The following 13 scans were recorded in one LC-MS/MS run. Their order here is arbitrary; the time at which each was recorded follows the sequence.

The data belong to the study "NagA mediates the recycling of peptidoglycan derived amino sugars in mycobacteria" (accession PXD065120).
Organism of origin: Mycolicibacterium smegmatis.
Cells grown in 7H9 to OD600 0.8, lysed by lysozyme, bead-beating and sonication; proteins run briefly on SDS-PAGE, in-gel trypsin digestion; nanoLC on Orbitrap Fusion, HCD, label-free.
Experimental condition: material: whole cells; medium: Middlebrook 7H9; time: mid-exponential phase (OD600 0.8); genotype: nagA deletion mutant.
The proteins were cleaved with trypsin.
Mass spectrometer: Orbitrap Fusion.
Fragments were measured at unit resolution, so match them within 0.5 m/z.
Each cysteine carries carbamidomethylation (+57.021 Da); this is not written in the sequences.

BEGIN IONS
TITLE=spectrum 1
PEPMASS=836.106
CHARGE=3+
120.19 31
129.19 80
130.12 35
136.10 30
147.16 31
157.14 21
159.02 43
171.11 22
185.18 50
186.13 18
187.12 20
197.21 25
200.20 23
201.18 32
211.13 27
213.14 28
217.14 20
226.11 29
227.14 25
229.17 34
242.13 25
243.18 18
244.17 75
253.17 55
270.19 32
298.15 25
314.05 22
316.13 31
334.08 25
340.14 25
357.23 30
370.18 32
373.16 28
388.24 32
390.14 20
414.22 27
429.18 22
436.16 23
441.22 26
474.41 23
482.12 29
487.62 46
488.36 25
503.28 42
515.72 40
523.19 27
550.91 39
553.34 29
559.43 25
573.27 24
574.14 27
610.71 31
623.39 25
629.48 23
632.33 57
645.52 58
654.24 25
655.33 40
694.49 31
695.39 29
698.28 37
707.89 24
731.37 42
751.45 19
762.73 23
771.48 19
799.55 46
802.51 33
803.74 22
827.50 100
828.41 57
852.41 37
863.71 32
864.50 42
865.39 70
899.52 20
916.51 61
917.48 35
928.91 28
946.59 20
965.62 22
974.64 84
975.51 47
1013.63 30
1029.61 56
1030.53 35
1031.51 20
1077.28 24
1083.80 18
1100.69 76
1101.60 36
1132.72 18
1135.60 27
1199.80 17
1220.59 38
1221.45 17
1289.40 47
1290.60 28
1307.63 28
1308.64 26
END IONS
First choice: IRPSMLEFMDSVAINAVEDKLK - secure
Fragment matches:
- 827.50: b7
- 974.64: b8
- 1100.69: y10
- 916.51: y8
- 828.41: b7 M+1
- 632.33: y5
- 1029.61: y9
- 975.51: b8 M+1
- 731.37: y6
- 503.28: y4
- 1220.59: b10
- 1101.60: y10 M+1
- 1030.53: y9 M+1
- 917.48: y8 M+1
- 802.51: y7
- 270.19: b2
- 388.24: y3
- 147.16: y1
- 610.71: b10++
- 120.19: imm(F)
- 553.34: b9++
- 1307.63: b11
- 414.22: b7++
- 1308.64: b11 M+1
- 242.13: a2 or y2-H2O
- 654.24: b11++
- 899.52: y8-NH3
- 1221.45: b10 M+1
- 1199.80: y11
Recorded at 103.0 min

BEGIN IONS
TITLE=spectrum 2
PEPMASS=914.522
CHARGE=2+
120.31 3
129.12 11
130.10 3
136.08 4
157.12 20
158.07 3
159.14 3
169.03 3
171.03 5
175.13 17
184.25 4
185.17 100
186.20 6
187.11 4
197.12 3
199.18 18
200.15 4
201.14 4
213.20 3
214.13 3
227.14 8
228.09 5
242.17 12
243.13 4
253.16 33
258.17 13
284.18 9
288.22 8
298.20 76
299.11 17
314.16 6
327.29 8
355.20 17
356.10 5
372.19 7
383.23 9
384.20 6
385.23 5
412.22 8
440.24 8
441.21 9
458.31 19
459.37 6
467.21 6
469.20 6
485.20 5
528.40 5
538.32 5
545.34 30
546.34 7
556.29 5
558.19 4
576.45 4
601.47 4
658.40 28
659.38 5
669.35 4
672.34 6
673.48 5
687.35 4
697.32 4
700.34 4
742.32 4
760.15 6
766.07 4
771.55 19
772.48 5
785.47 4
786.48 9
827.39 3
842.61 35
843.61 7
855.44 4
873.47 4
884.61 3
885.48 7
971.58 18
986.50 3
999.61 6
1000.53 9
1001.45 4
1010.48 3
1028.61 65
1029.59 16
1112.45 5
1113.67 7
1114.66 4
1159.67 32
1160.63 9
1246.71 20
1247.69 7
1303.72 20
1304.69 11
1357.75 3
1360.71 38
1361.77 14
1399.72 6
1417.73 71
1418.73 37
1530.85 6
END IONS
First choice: IAIIGGGSMGEALLSGLLR - secure
Fragment matches:
- 185.17: b2
- 298.20: b3
- 1417.73: y15
- 1028.61: y10
- 1360.71: y14
- 1418.73: y15 M+1
- 842.61: y8
- 1159.67: y11
- 545.34: y5
- 658.40: y6
- 1246.71: y12
- 157.12: a2 or y1-H2O
- 1303.72: y13
- 458.31: y4
- 771.55: y7
- 971.58: y9
- 175.13: y1
- 1029.59: y10 M+1
- 1361.77: y14 M+1
- 1304.69: y13 M+1
- 383.23: a4 or y3-H2O
- 441.21: y4-NH3
- 1160.63: y11 M+1
- 440.24: a5 or y4-H2O
- 288.22: y2
- 843.61: y8 M+1
- 546.34: y5 M+1
- 1247.69: y12 M+1
- 1530.85: y16
- 459.37: y4 M+1
- 659.38: y6 M+1
- 528.40: y5-NH3
- 669.35: b8
- 766.07: y16++
- 986.50: b11
Recorded at 107.3 min

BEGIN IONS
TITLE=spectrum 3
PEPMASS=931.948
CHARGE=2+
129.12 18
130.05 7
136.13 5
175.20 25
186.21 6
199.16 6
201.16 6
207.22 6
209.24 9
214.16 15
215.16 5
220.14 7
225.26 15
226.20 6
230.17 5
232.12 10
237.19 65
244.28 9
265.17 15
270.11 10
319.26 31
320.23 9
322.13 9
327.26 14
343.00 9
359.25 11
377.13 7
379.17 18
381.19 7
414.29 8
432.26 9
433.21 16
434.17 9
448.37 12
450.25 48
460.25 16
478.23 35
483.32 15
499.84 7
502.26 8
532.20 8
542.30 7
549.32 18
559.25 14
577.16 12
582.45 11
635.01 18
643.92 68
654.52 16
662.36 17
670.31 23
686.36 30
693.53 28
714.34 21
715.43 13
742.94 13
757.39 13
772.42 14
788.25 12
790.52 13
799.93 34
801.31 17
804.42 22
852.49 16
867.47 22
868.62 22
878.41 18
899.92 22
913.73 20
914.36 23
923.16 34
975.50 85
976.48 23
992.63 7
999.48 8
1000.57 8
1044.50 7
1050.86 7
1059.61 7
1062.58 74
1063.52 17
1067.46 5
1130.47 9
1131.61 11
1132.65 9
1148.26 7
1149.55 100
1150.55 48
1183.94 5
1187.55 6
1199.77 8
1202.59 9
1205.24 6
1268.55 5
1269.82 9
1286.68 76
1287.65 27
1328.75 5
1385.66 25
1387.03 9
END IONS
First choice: TYGGVVHSSPSELTESGR - secure
Fragment matches:
- 1149.55: y11
- 975.50: y9
- 1286.68: y12
- 1062.58: y10
- 643.92: y12++
- 237.19: a2
- 1150.55: y11 M+1
- 450.25: a5
- 478.23: b5
- 799.93: y16++
- 923.16: p-H2O++
- 319.26: y3
- 686.36: a7
- 693.53: y13++
- 1287.65: y12 M+1
- 1385.66: y13
- 175.20: y1
- 976.48: y9 M+1
- 714.34: b7
- 878.41: y8
- 549.32: y5
- 379.17: b4
- 1063.52: y10 M+1
- 801.31: b8
- 662.36: y6
- 460.25: b5-H2O
- 265.17: b2
- 214.16: y2-H2O
- 559.25: b6-H2O
- 742.94: y14++
- 448.37: y4
- 232.12: y2
- 322.13: b3
- 1268.55: y12-H2O
- 136.13: imm(Y)
Recorded at 32.9 min

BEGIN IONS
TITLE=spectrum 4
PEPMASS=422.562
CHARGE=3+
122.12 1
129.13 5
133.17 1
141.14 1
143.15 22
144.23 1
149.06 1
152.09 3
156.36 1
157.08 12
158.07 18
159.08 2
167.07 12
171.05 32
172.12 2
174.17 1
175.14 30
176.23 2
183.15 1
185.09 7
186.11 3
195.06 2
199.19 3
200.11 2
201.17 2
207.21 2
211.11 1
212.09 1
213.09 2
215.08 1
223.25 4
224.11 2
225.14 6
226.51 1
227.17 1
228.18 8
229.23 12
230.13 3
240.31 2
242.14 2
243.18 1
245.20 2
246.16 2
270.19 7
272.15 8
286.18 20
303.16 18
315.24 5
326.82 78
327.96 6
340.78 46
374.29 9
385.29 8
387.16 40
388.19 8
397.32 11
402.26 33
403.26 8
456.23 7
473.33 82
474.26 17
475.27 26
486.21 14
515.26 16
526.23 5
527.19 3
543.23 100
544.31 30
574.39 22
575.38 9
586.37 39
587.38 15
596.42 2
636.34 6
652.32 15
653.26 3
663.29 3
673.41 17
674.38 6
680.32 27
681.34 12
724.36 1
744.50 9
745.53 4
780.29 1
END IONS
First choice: RDDVGHLAVGAR - secure
Fragment matches:
- 543.23: b5
- 473.33: y5
- 340.78: b6++
- 387.16: b3
- 586.37: y6
- 402.26: y4
- 175.14: y1
- 544.31: b5 M+1
- 680.32: b6
- 286.18: y3-NH3
- 303.16: y3
- 158.07: y1-NH3
- 474.26: y5 M+1
- 515.26: a5
- 587.38: y6 M+1
- 486.21: b4
- 157.08: y1-H2O
- 681.34: b6 M+1
- 397.32: b7++
- 385.29: y4-NH3
- 388.19: b3 M+1
- 272.15: b2
- 228.18: y2-H2O
- 403.26: y4 M+1
- 456.23: y5-NH3
- 526.23: b5-NH3
- 129.13: a1
- 663.29: b6-NH3
- 152.09: y3++
Recorded at 23.7 min

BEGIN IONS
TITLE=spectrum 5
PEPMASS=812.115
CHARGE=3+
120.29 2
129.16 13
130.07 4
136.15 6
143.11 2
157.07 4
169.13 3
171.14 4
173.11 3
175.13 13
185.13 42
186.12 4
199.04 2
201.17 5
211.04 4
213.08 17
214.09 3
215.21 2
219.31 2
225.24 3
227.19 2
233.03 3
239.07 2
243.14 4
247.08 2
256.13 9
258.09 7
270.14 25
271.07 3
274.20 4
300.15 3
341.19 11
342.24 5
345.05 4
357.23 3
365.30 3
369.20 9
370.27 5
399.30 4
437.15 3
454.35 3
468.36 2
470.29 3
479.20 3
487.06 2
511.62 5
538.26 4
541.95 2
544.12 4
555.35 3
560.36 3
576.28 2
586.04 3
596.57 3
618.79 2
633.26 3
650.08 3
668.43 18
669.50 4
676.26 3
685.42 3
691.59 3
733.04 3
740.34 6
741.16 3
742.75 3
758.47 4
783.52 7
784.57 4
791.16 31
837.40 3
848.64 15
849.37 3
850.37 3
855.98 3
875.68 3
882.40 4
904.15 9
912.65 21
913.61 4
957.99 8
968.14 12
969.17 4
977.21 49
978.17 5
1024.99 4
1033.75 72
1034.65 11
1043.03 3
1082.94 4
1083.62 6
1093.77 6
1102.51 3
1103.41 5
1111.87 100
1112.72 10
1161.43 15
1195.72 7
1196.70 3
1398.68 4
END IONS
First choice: IVGVIEQDTGARPISDDLPALVR - secure
Fragment matches:
- 1111.87: y21++
- 1033.75: y19++
- 977.21: y18++
- 185.13: a2
- 791.16: y15++
- 270.14: b3
- 912.65: y17++
- 668.43: y6
- 213.08: b2
- 848.64: y16++
- 1161.43: y22++
- 175.13: y1
- 968.14: y18-H2O++
- 341.19: a4
- 256.13: y2-H2O
- 369.20: b4
- 783.52: y7
- 1195.72: y11
- 669.50: y6 M+1
- 274.20: y2
- 157.07: y1-H2O
- 1196.70: y11 M+1
- 555.35: y5
- 837.40: b8-NH3
Recorded at 83.4 min

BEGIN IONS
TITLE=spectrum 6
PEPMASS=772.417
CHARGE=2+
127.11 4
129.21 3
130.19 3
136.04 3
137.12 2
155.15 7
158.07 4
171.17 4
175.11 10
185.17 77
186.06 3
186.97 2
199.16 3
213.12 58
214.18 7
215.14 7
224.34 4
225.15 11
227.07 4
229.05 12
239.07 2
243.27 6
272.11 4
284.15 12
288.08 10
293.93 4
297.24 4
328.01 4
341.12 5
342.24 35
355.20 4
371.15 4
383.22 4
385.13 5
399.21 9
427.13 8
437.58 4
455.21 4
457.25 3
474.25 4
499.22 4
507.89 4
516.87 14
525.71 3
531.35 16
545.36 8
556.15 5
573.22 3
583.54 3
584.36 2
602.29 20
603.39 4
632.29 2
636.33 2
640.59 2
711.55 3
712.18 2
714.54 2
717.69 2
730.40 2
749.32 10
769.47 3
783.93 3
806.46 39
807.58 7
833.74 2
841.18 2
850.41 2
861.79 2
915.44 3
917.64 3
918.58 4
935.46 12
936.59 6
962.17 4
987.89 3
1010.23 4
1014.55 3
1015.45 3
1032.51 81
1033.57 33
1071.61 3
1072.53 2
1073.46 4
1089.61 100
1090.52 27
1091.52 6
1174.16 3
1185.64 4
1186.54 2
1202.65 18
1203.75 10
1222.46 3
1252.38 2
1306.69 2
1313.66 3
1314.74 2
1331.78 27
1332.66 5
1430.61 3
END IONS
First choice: LVELGPEGFAGWLR - secure
Fragment matches:
- 1089.61: y10
- 1032.51: y9
- 185.17: a2
- 213.12: b2
- 806.46: y7
- 342.24: b3
- 1033.57: y9 M+1
- 1331.78: y12
- 1090.52: y10 M+1
- 602.29: y5
- 1202.65: y11
- 531.35: y4
- 516.87: y9++
- 935.46: y8
- 749.32: y6
- 1203.75: y11 M+1
- 288.08: y2
- 175.11: y1
- 807.58: y7 M+1
- 936.59: y8 M+1
- 1332.66: y12 M+1
- 474.25: y3
- 1185.64: y11-NH3
- 603.39: y5 M+1
- 158.07: y1-NH3
- 455.21: b4
- 1014.55: y9-H2O
- 457.25: y3-NH3
- 1313.66: y12-H2O
- 1071.61: y10-H2O
- 1186.54: y11-NH3 M+1
Recorded at 103.6 min

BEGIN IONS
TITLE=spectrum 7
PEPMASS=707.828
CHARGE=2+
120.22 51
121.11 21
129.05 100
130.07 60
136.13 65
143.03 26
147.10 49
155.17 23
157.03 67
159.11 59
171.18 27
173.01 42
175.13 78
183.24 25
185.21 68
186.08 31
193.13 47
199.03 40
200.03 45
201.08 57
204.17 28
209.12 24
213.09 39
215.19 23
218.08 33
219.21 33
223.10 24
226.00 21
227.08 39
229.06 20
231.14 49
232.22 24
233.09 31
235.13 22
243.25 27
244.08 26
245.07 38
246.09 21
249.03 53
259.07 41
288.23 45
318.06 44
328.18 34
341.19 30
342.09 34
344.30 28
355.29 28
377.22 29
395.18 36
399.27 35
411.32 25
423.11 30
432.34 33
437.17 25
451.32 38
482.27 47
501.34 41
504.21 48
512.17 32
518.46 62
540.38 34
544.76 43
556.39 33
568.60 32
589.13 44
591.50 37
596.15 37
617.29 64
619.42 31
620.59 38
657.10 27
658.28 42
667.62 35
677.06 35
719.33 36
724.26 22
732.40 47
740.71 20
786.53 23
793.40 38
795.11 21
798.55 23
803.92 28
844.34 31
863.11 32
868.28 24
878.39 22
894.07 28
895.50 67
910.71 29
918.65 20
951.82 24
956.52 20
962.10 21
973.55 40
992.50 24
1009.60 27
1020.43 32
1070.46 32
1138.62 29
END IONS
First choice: EFENYDLSELR - secure
Fragment matches:
- 175.13: y1
- 895.50: y7
- 136.13: imm(Y)
- 617.29: y5
- 120.22: imm(F)
- 504.21: y4
- 732.40: y6
- 288.23: y2
- 259.07: b2-H2O
- 1138.62: y9
- 1009.60: y8
- 992.50: y8-NH3
- 878.39: y7-NH3
Recorded at 71.0 min

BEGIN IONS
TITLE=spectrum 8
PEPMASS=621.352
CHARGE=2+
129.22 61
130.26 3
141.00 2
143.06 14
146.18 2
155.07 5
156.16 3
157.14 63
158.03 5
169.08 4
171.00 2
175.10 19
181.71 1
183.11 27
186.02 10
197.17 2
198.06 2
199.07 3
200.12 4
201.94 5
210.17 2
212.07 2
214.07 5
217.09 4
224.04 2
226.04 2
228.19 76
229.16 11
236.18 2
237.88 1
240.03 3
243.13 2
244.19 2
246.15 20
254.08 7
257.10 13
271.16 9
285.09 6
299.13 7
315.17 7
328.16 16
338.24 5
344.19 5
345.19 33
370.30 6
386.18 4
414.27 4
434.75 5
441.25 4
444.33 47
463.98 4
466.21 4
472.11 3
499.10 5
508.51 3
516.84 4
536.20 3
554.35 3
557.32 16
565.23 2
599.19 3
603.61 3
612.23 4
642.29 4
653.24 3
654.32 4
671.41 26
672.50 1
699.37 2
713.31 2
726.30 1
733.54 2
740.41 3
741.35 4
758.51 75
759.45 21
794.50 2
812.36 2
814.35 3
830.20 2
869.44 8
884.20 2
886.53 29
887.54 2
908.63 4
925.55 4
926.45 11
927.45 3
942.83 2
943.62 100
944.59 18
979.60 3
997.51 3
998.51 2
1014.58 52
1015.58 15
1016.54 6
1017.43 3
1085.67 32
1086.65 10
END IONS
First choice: GVAAGQSNIVVAR - secure
Fragment matches:
- 943.62: y9
- 228.19: b3
- 758.51: y7
- 157.14: b2
- 129.22: a2
- 1014.58: y10
- 444.33: y4
- 345.19: y3
- 1085.67: y11
- 886.53: y8
- 671.41: y6
- 759.45: y7 M+1
- 246.15: y2
- 175.10: y1
- 944.59: y9 M+1
- 557.32: y5
- 328.16: a5 or y3-NH3
- 1015.58: y10 M+1
- 926.45: y9-NH3
- 1086.65: y11 M+1
- 271.16: a4
- 299.13: b4
- 338.24: b5-H2O
- 200.12: a3
- 466.21: b6-H2O
- 925.55: y9-H2O
- 740.41: y7-H2O
- 927.45: y9-NH3 M+1
- 554.35: b7-NH3
- 979.60: b11-NH3
- 887.54: y8 M+1
- 210.17: b3-H2O
- 672.50: y6 M+1
Recorded at 32.0 min

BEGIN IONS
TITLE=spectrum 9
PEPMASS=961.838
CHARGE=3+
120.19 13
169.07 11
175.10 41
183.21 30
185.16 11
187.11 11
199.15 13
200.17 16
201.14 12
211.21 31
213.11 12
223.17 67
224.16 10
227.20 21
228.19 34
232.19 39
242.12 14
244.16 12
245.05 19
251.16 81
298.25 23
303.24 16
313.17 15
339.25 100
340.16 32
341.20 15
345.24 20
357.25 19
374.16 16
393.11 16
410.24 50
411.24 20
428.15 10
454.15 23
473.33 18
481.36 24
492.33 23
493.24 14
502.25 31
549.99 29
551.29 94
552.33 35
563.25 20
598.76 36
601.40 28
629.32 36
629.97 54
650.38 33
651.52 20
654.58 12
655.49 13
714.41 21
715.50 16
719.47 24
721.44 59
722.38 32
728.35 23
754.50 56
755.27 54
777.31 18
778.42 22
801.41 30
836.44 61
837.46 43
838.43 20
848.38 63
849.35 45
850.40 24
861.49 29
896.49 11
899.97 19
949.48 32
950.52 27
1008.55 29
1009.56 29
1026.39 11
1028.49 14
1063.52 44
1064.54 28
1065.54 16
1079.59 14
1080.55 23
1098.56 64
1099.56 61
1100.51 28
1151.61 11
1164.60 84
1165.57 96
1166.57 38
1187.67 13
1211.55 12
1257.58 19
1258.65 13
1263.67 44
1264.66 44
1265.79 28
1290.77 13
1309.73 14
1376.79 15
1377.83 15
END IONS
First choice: HIPPPSGDPEAPLQALVTNLDASAFLGR - secure
Fragment matches:
- 1164.60: y11
- 251.16: b2
- 223.17: a2
- 1098.56: b11
- 836.44: y8
- 721.44: y7
- 754.50: b15++
- 1263.67: y12
- 1264.66: y12 M+1
- 1063.52: y10
- 175.10: y1
- 232.19: y2
- 629.32: b6
- 598.76: b12++
- 650.38: y6
- 949.48: y9
- 722.38: y7 M+1
- 801.41: b8
- 549.99: b11++
- 601.40: a6
- 1064.54: y10 M+1
- 492.33: y4
- 1080.55: b11-H2O
- 345.24: y3
- 563.25: y5
- 1376.79: y13
- 1377.83: y13 M+1
- 120.19: imm(F)
- 1187.67: b24-H2O++
Recorded at 106.0 min

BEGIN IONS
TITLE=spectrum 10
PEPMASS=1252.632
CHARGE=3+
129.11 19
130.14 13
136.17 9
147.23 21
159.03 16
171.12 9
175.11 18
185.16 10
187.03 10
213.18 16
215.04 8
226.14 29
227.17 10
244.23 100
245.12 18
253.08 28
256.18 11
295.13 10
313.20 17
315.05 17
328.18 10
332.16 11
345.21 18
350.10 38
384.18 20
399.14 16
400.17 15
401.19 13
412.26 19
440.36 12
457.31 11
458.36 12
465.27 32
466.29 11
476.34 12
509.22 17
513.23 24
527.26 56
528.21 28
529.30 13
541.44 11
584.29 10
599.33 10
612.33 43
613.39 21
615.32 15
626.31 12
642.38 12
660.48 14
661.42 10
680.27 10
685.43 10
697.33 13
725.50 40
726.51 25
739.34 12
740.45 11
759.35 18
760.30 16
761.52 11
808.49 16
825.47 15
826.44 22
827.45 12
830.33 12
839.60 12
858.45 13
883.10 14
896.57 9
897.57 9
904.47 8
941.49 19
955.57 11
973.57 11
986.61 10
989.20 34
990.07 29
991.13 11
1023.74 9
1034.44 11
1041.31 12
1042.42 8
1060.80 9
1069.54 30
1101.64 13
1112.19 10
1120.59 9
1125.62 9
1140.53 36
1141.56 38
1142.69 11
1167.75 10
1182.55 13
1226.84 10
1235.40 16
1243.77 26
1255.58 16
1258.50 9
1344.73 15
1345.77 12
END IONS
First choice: VLHDFITNEALPGTGVDPDSFWSGVDKVVSDLTPK - secure
Fragment matches:
- 244.23: y2
- 612.33: b5
- 725.50: b6
- 350.10: b3
- 1140.53: b10
- 989.20: y18++
- 465.27: b4
- 1069.54: b9
- 226.14: y2-H2O
- 726.51: b6 M+1
- 826.44: b7
- 147.23: y1
- 613.39: b5 M+1
- 129.11: y1-H2O
- 759.35: y7
- 345.21: y3
- 159.03: imm(W)
- 213.18: b2
- 808.49: b7-H2O
- 1344.73: y13
- 660.48: y6
- 883.10: y16++
- 1101.64: y10
- 858.45: y8
- 642.38: y6-H2O
- 827.45: b7 M+1
- 1345.77: y13 M+1
- 458.36: y4
- 839.60: y15++
- 466.29: b4 M+1
- 986.61: y9
- 584.29: a5
- 185.16: a2
- 328.18: y3-NH3
Recorded at 107.3 min

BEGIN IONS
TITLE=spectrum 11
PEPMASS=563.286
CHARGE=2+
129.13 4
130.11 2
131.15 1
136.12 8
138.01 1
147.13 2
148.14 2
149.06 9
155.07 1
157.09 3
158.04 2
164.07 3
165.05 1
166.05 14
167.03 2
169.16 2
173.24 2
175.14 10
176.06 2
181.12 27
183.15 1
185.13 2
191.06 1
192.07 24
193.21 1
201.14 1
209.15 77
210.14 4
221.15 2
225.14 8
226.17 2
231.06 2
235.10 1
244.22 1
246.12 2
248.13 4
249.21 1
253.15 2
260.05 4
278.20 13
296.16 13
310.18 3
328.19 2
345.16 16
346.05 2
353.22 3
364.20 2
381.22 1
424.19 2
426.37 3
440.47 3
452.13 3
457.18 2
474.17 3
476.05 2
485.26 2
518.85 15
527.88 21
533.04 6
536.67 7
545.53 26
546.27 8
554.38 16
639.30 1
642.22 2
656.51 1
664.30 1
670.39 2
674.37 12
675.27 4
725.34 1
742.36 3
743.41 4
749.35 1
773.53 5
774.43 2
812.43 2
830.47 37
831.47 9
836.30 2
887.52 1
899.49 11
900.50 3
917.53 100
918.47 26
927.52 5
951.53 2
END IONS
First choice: AHSGVEAEGLR - secure
Fragment matches:
- 917.53: y9
- 209.15: b2
- 830.47: y8
- 181.12: a2
- 545.53: y5
- 918.47: y9 M+1
- 192.07: b2-NH3
- 527.88: y10++
- 554.38: p-H2O++
- 345.16: y3
- 518.85: y10-H2O++
- 296.16: b3
- 278.20: b3-H2O
- 674.37: y6
- 899.49: y9-H2O
- 175.14: y1
- 831.47: y8 M+1
- 773.53: y7
- 675.27: y6 M+1
- 353.22: b4
- 474.17: y4
- 157.09: y1-H2O
- 452.13: b5
- 457.18: y4-NH3
- 774.43: y7 M+1
Recorded at 22.0 min

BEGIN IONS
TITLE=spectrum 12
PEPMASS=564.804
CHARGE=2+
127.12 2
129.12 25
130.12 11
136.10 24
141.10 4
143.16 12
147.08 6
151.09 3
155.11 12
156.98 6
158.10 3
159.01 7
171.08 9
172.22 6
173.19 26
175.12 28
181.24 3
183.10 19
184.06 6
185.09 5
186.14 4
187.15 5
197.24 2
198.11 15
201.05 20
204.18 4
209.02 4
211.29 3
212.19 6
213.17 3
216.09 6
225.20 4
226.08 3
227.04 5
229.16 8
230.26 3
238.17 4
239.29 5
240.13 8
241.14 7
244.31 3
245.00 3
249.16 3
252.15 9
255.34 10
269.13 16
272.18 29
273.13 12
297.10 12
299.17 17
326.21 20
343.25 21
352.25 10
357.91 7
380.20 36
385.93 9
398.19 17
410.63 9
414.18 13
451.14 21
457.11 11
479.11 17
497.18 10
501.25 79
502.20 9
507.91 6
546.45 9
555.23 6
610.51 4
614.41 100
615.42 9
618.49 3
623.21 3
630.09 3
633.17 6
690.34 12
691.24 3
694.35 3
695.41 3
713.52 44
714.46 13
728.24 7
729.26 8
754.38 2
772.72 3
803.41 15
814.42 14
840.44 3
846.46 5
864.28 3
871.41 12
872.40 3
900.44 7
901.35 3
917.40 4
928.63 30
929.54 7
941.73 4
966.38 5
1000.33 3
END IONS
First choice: EAGGTVISAPAR - secure
Fragment matches:
- 614.41: y6
- 501.25: y5
- 713.52: y7
- 928.63: y10
- 175.12: y1
- 173.19: a2
- 343.25: y3
- 201.05: b2
- 326.21: y3-NH3
- 183.10: b2-H2O
- 398.19: b5-H2O
- 814.42: y8
- 414.18: y4
- 714.46: y7 M+1
- 297.10: b4-H2O
- 871.41: y9
- 497.18: b6-H2O
- 615.42: y6 M+1
- 502.20: y5 M+1
- 240.13: b3-H2O
- 229.16: y2-NH3
- 929.54: y10 M+1
- 872.40: y9 M+1
Recorded at 28.7 min

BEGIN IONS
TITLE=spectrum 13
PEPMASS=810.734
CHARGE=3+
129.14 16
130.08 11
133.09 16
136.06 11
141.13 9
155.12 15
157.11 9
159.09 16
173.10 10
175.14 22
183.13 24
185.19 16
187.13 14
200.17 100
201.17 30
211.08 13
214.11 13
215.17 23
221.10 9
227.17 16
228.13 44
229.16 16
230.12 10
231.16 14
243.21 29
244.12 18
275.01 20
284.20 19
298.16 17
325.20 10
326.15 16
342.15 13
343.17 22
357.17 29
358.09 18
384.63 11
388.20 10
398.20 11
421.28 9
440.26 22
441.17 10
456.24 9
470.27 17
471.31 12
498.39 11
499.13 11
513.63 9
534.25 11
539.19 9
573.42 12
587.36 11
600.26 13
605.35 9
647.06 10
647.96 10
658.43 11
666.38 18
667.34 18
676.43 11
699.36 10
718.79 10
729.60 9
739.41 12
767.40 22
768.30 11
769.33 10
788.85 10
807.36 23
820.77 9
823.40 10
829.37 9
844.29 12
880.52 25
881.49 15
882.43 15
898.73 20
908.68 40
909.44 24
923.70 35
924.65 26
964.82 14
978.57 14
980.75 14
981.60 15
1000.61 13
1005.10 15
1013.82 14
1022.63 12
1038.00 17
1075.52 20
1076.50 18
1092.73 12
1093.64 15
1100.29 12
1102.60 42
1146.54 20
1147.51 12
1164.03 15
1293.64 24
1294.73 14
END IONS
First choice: IENLDPEAAAIFAHMGNYQAVR - secure
Fragment matches:
- 923.70: y17++
- 357.17: b3
- 243.21: b2
- 1293.64: y11
- 215.17: a2
- 807.36: y7
- 175.14: y1
- 1146.54: y10
- 1075.52: y9
- 1038.00: y19++
- 470.27: b4
- 1294.73: y11 M+1
- 739.41: y13++
- 1147.51: y10 M+1
- 136.06: imm(Y)
- 456.24: y4-NH3
- 157.11: y1-H2O
Recorded at 92.5 min